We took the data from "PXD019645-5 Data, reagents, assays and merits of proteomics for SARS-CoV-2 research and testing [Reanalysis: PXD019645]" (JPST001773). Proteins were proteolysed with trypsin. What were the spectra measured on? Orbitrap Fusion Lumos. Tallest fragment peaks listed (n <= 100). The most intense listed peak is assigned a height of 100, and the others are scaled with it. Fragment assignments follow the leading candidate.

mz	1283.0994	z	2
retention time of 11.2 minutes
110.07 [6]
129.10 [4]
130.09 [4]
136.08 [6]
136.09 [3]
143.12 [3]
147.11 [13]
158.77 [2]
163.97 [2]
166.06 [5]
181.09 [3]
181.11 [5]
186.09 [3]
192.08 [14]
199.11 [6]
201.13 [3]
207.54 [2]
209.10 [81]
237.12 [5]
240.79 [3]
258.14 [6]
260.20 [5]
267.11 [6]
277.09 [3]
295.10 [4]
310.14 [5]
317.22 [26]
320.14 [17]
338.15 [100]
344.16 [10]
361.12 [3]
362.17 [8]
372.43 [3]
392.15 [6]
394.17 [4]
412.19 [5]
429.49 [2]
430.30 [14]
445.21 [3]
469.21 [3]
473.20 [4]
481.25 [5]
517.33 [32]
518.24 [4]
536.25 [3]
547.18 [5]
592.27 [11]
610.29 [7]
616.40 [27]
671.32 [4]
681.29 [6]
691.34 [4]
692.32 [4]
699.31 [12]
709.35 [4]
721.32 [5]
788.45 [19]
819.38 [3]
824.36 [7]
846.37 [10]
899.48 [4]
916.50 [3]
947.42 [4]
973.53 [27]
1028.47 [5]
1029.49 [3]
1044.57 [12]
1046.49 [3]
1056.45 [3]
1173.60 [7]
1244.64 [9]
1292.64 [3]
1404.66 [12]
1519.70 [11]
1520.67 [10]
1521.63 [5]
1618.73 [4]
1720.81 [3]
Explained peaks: 110.07 -> imm. H; 129.10 -> y1-H2O; 130.09 -> y1-NH3; 136.08 -> imm. Y; 147.11 -> y1; 181.11 -> a2; 186.09 -> GQ internal; 199.11 -> PT internal; 209.10 -> b2; 258.14 -> SIG internal; 260.20 -> y2; 267.11 -> HE internal; 317.22 -> y3; 320.14 -> b3-H2O; 338.15 -> b3; 344.16 -> PTY-H2O internal; 361.12 -> C[Carbamidomethyl]AE internal; 362.17 -> PTY internal; 394.17 -> TYF-H2O internal; 412.19 -> TYF internal; 430.30 -> y4; 517.33 -> y5; 518.24 -> b5-H2O; 536.25 -> b5; 610.29 -> PTYFT internal; 616.40 -> y6; 671.32 -> a6; 681.29 -> b6-H2O; 699.31 -> b6; 709.35 -> PTYFTV internal; 788.45 -> y8; 846.37 -> b7; 899.48 -> y9-NH3; 916.50 -> y9; 947.42 -> b8; 973.53 -> y10; 1028.47 -> b9-H2O; 1044.57 -> y11; 1046.49 -> b9; 1173.60 -> y12; 1244.64 -> y13; 1404.66 -> y14; 1519.70 -> y15; 1521.63 -> b13
Match: AHEPTYFTVDC[Carbamidomethyl]AEAGQGDVSIGIK (confidence 0.99)
Modifications: carbamidomethylation on C11 | Chemical formula: C111H169N29O39S | Backbone bonds with an ion: 20 of 23 | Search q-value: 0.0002 | Neutral mass: 2564.184 Da | Residues the ladder does not order: A1-H2, P4-T5, G17-D18